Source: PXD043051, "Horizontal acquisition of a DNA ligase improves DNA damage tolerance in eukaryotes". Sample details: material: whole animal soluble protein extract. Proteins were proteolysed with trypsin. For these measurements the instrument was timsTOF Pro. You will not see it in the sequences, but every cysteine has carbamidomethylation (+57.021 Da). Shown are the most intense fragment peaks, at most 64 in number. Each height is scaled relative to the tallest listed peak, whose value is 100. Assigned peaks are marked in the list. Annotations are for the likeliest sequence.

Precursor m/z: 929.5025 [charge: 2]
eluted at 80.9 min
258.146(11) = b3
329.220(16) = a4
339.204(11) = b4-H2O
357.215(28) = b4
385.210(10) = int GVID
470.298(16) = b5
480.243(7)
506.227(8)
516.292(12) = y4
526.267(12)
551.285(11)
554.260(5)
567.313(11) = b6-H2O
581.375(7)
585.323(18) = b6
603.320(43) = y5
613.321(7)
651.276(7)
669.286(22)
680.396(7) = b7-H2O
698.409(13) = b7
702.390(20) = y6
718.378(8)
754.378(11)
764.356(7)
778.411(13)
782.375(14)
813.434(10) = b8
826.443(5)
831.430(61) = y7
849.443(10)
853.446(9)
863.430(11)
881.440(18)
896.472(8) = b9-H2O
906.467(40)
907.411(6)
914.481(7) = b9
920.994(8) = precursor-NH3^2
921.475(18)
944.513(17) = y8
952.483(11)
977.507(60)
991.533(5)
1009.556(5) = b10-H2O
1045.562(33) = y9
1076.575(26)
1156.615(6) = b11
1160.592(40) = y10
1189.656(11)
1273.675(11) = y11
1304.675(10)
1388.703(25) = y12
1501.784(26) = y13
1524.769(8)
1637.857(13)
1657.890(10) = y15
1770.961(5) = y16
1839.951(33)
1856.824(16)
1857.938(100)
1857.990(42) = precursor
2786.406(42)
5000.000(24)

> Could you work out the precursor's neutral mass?
1856.990 Da, which is the difference m/z − 1.00728 multiplied by 2.

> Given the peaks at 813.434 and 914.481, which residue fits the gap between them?
The spacing comes out at 101.047. That corresponds to threonine (T), residue mass 101.048.

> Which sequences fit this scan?
SIGVIDLDTIEVSNLNR
P(correct): 99%
Probable co-eluting peptide: YGLGYDLVAGANIAGFEK, charge 2, m/z 929.46; its peaks: y4 480.243, y5 551.285, b5 554.260, b6 669.286, y7 778.411, b7 782.375, y8 849.443, b8 881.440, y9 906.467, b9 952.483, y10 977.507, y11 1076.575, y12 1189.656, y15 1524.769, y16 1637.857